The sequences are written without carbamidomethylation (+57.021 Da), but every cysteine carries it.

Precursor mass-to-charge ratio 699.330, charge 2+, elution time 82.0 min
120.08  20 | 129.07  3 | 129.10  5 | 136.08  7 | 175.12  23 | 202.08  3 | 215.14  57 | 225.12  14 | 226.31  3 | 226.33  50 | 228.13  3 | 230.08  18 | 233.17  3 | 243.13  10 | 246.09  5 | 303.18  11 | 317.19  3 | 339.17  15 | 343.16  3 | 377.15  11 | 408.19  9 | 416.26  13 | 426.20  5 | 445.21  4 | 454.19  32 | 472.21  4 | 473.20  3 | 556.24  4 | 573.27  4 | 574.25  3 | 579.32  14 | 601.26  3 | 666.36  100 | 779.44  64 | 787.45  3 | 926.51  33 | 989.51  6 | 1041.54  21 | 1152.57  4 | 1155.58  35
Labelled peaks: 175.12: y1 +R; 787.45: y6; 989.51: y8 +SD; 1152.57: y9 +Y; 246.09: b2 +MN; 136.08: immonium Y
Match: MNYSDAIEWLR (90%)
Chemical formula: C62H92N16O19S; Share of listed intensity explained: 8%; Precursor neutral mass: 1396.645 Da; Order not shown by the fragments: M1-N2, S4-D5, A6-L10

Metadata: Sample species: Rattus norvegicus. The study asks how androgen deprivation by orchiectomy changes the visual cortex proteome of male Brown Norway rats. It also tests whether brain-targeted estradiol delivery from DHED prodrug eye drops reverses these changes. The discovery comparison is intact (naive) versus orchiectomized rats, n=5 each; a second set compares orchiectomized rats given DHED or vehicle eye drops for 21 days. The sample: strain: Brown Norway; material: visual cortex; treatment: orchiectomy. Peptides were generated by digestion with trypsin. Instrument: Orbitrap Exploris 480.